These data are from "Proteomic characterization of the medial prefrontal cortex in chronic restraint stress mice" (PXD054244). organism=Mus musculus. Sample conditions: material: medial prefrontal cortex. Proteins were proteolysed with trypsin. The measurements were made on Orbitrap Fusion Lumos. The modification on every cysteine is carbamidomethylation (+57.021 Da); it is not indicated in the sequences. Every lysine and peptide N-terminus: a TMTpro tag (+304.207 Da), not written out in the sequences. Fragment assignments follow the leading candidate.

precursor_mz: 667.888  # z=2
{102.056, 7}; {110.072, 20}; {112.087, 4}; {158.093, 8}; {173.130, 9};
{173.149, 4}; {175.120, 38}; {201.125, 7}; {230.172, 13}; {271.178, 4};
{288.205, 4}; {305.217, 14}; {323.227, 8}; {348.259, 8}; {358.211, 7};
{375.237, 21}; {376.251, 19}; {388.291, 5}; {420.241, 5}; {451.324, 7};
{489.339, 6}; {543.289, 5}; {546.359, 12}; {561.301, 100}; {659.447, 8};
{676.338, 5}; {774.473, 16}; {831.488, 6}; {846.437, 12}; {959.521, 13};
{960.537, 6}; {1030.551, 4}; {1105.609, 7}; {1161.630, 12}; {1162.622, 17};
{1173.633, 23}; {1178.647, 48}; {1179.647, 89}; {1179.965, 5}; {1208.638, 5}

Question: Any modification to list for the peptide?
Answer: Negative.

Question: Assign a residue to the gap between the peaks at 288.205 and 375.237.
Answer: The step is 87.032; serine (S) has residue mass 87.032 and matches it.

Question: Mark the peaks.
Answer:
m/z 102.056: immonium E
m/z 112.087: immonium R-NH3
m/z 158.093: y1-NH3
m/z 173.130: internal-SI-CO
m/z 175.120: y1
m/z 201.125: internal-SI
m/z 271.178: y2-NH3
m/z 288.205: y2
m/z 305.217: whole tag
m/z 348.259: a1
m/z 358.211: y3-NH3
m/z 375.237: y3
m/z 376.251: b1
m/z 489.339: b2
m/z 543.289: y5-H2O
m/z 546.359: b3
m/z 561.301: y5
m/z 659.447: b4
m/z 774.473: b5
m/z 831.488: b6
m/z 846.437: y8
m/z 959.521: y9
m/z 960.537: b7

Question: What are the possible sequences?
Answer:
* ALGLDGESIR (99%)

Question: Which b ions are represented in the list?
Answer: b1, b2, b3, b4, b5, b6 and b7.

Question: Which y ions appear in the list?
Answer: y1, y2, y3, y5, y8 and y9.